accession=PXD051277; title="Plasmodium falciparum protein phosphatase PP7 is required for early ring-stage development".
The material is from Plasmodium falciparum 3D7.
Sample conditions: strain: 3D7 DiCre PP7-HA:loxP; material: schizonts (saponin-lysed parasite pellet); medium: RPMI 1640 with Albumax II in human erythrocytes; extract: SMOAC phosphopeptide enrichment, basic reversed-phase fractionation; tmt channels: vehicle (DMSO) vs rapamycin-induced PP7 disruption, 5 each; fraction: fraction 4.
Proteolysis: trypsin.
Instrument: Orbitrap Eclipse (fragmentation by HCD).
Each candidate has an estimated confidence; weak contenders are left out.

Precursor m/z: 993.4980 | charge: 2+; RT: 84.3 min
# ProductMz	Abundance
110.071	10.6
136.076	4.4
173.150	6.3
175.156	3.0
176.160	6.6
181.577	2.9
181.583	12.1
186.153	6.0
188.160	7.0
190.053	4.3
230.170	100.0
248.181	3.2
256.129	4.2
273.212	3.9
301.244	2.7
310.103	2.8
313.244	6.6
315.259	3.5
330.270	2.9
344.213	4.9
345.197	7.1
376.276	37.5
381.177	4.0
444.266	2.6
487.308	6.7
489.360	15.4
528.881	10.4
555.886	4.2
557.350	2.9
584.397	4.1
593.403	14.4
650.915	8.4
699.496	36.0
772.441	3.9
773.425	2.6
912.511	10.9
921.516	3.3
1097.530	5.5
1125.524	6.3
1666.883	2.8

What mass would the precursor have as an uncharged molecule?
1984.981 Da. Working: subtract the proton mass 1.00728 from the m/z, then multiply by 2.

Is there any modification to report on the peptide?
Affirmative: acetylation on the N-terminus, oxidation on M1, phosphorylation on S3, a TMT 6/10/11-plex tag on K8 and a TMT 6/10/11-plex tag on K12.

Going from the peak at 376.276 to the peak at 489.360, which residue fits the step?
Subtraction gives 113.084, which matches the residue mass of leucine or isoleucine (L/I) (113.084).

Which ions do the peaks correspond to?
376.276,y1 +K[+229.1629]
489.360,y2 +I
699.496,y4 +PI
593.403,y6^2+ +EK[+229.1629]
650.915,y7^2+ +D
190.053,b1 +[+42.0106]-M[+15.9949]
584.397,y6-H2O^2+
230.170,whole tag

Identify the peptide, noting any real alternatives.
[+42.0106]-M[+15.9949]DS[+79.9663]VDDEK[+229.1629]PIIK[+229.1629] (confidence 99%)

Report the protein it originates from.
CTP synthase (PF3D7_1410200, Q8ILZ3), residues 1 to 12.